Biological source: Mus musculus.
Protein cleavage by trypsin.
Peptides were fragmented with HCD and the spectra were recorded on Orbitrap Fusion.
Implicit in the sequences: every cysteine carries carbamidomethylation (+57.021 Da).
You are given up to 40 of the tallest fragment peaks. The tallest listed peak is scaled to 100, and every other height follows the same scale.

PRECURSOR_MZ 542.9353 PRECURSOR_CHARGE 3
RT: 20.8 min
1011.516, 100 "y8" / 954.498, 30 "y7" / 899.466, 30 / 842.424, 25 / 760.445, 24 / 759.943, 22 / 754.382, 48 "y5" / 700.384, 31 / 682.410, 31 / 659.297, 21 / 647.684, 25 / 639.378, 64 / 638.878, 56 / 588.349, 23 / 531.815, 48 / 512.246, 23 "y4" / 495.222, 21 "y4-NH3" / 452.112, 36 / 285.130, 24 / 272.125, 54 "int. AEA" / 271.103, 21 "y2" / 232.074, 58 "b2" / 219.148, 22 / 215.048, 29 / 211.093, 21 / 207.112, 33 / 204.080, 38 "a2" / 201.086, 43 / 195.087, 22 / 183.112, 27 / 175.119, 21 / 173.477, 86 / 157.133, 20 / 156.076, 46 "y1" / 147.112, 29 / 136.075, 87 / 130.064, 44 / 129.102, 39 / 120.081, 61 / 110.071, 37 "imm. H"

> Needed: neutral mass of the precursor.
(m/z − 1.00728) × 3 = 1625.784 Da.

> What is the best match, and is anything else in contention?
{"ACAEALGSLK[GG]QLDH": 0.99}